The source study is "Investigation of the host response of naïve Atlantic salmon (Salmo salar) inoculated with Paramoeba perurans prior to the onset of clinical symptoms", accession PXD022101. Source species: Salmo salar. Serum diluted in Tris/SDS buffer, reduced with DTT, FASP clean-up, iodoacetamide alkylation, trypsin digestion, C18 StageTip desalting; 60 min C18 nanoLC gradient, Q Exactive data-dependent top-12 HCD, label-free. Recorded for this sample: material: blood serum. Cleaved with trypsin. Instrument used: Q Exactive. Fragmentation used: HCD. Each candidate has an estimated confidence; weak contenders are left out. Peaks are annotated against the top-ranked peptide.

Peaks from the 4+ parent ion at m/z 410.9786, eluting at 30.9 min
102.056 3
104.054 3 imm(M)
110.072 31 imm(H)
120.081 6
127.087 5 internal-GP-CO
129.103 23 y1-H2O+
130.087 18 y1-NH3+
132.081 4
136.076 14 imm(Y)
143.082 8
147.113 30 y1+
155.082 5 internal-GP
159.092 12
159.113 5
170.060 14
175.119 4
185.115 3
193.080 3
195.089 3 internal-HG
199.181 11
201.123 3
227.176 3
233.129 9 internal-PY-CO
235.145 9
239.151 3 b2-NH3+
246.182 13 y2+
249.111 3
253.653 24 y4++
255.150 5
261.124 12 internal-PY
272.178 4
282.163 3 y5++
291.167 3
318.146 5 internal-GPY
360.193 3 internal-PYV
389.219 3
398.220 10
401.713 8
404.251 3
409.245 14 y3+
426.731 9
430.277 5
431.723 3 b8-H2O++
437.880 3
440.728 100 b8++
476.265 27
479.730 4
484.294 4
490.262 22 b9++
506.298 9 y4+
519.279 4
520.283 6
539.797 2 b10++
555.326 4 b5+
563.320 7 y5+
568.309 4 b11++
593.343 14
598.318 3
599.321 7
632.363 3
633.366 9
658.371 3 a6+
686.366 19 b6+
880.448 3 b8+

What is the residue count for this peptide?
The peptide is 15 residues long.

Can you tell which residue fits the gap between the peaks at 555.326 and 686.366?
The distance between the peaks is 131.040, which fits the residue mass of methionine (M), 131.040.

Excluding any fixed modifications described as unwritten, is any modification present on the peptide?
No modifications to list.

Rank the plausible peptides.
VRLDAMHGVVGPYVK - 0.99

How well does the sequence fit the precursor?
The computed m/z is 410.9790; the error is therefore -0.9 ppm.

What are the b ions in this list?
b5, b6, b8, b9, b10 and b11.